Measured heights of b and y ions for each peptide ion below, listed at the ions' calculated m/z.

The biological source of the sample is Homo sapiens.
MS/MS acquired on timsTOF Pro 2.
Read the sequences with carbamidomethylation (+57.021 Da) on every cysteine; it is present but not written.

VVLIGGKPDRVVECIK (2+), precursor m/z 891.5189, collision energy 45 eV
[312.228, 71] [b3]
[425.312, 100] [b4]
[549.270, 65] [y4]
[667.450, 33] [b7]
[879.530, 11] [b9]
[1115.588, 66] [y9]
[1134.699, 34] [b11]
[1233.768, 10] [b12]
[1357.726, 23] [y12]
[1362.810, 37] [b13]
[1522.841, 42] [b14]

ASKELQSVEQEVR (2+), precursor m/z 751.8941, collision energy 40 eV
[287.171, 62] [b3]
[416.214, 67] [b4]
[529.298, 100] [b5]
[531.289, 48] [y4]
[657.357, 53] [b6]
[660.331, 23] [y5]
[744.389, 59] [b7]
[759.400, 32] [y6]
[843.457, 34] [b8]
[846.432, 66] [y7]
[972.500, 54] [b9]
[974.490, 54] [y8]
[1087.574, 35] [y9]
[1216.617, 51] [y10]
[1229.601, 59] [b11]
[1344.712, 32] [y11]

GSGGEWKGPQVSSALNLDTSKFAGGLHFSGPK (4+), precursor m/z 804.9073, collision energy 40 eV
[388.146, 51] [b5]
[388.219, 4] [y4]
[428.701, 47] [b9++]
[450.240, 30] [y9++]
[492.730, 37] [b10++]
[535.287, 23] [y5]
[542.265, 48] [b11++]
[559.293, 19] [y11++]
[574.226, 70] [b6]
[585.781, 46] [b12++]
[664.815, 54] [b14++]
[666.857, 100] [y13++]
[672.346, 4] [y6]
[702.321, 11] [b7]
[717.380, 28] [y14++]
[721.357, 42] [b15++]
[759.342, 31] [b8]
[774.894, 53] [y15++]
[785.430, 37] [y7]
[831.436, 65] [y16++]
[834.921, 45] [b17++]
[842.452, 22] [y8]
[856.395, 23] [b9]
[888.457, 36] [y17++]
[899.473, 23] [y9]
[944.999, 33] [y18++]
[970.510, 32] [y10]
[980.518, 46] [y19++]
[984.453, 40] [b10]
[986.474, 31] [b20++]
[1024.034, 31] [y20++]
[1067.550, 77] [y21++]
[1083.522, 40] [b11]
[1117.084, 35] [y22++]
[1117.579, 42] [y11]
[1170.554, 19] [b12]
[1216.596, 34] [b25++]
[1257.586, 44] [b13]
[1258.151, 32] [y25++]
[1322.198, 18] [y26++]
[1328.623, 14] [b14]
[1332.706, 34] [y13]
[1433.754, 16] [y14]
[1441.707, 9] [b15]
[1548.781, 26] [y15]

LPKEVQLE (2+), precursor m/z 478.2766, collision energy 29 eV
[261.145, 43] [y2]
[468.282, 46] [b4]
[567.350, 40] [b5]
[617.314, 56] [y5]
[695.409, 100] [b6]
[745.409, 40] [y6]
[808.493, 48] [b7]
[842.462, 54] [y7]

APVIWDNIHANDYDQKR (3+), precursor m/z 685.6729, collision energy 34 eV
[268.166, 58] [b3]
[381.250, 62] [b4]
[431.272, 41] [y3]
[505.239, 88] [y8++]
[523.775, 61] [b9++]
[546.299, 46] [y4]
[567.329, 44] [b5]
[573.768, 68] [y9++]
[682.356, 81] [b6]
[687.331, 85] [y11++]
[709.363, 52] [y5]
[744.845, 79] [y12++]
[796.399, 40] [b7]
[812.873, 64] [b14++]
[824.390, 32] [y6]
[837.885, 44] [y13++]
[894.427, 58] [y14++]
[909.483, 59] [b8]
[938.433, 32] [y7]
[943.961, 67] [y15++]
[992.487, 100] [y16++]
[1009.470, 30] [y8]
[1046.542, 29] [b9]
[1146.529, 50] [y9]

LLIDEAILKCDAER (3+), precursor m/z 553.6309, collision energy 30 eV
[375.199, 43] [y3]
[446.221, 48] [y7++]
[490.226, 60] [y4]
[502.763, 55] [y8++]
[538.282, 100] [y9++]
[650.256, 37] [y5]
[660.317, 45] [y11++]
[678.366, 32] [b12++]
[716.859, 83] [y12++]
[768.450, 29] [b7]
[773.401, 40] [y13++]
[778.351, 35] [y6]
[891.435, 72] [y7]
[1004.519, 29] [y8]
[1075.556, 16] [y9]